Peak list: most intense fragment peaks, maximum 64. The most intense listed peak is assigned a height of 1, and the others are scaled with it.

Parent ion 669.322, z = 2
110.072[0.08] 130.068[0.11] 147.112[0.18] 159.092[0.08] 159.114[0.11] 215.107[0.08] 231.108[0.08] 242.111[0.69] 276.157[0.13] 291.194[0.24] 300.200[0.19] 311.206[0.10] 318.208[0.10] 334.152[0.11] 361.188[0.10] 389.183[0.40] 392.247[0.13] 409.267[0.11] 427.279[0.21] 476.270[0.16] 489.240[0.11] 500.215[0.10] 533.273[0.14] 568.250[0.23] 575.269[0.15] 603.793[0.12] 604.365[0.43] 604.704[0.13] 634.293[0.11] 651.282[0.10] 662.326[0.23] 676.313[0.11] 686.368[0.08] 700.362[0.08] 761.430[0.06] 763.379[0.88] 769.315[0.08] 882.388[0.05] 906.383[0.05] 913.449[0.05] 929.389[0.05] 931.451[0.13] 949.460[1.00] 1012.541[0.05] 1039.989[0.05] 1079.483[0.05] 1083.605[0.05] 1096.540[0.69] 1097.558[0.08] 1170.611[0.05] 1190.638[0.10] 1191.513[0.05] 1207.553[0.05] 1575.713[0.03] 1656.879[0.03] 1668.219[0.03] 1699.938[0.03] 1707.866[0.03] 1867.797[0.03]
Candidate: (+42.01)-AQFWTEGSLEK 0.99
Modifications: acetylation on the N-terminus; Monoisotopic mass: 1336.6299 Da; Intensity explained: 57%; Cleavages seen: 7 of 10; Order taken from the database: A1-Q2, E6-G7, S8-L9
Marked peaks:
110.072[0.08][?] 130.068[0.11][?] 147.112[0.18][y1] 159.092[0.08][immonium W] 159.114[0.11][?] 215.107[0.08][?] 231.108[0.08][?] 242.111[0.69][b2] 276.157[0.13][y2] 291.194[0.24][?] 300.200[0.19][?] 311.206[0.10][?] 318.208[0.10][?] 334.152[0.11][internal FW] 361.188[0.10][a3] 389.183[0.40][b3] 392.247[0.13][?] 409.267[0.11][?] 427.279[0.21][?] 476.270[0.16][y4] 489.240[0.11][?] 500.215[0.10][?] 533.273[0.14][?] 568.250[0.23][?] 575.269[0.15][b4] 603.793[0.12][y10-H2O++] 604.365[0.43][?] 604.704[0.13][?] 634.293[0.11][?] 651.282[0.10][?] 662.326[0.23][y6] 676.313[0.11][b5] 686.368[0.08][?] 700.362[0.08][?] 761.430[0.06][?] 763.379[0.88][y7] 769.315[0.08][?] 882.388[0.05][?] 906.383[0.05][?] 913.449[0.05][?] 929.389[0.05][?] 931.451[0.13][y8-H2O] 949.460[1.00][y8] 1012.541[0.05][?] 1039.989[0.05][?] 1079.483[0.05][?] 1083.605[0.05][?] 1096.540[0.69][y9] 1097.558[0.08][?] 1170.611[0.05][?] 1190.638[0.10][?] 1191.513[0.05][b10] 1207.553[0.05][y10-NH3] 1575.713[0.03][?] 1656.879[0.03][?] 1668.219[0.03][?] 1699.938[0.03][?] 1707.866[0.03][?] 1867.797[0.03][?]

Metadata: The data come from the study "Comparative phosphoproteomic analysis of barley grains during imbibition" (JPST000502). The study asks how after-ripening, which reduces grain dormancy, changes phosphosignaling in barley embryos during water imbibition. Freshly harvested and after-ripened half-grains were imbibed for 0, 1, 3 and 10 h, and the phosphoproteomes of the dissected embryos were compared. Recorded for this sample: organism: Hordeum vulgare; strain: Golden Promise; material: embryo; extract: phosphopeptide enrichment (HAMMOC, titania). The sample was digested using trypsin. The measurements were made on TripleTOF 5600.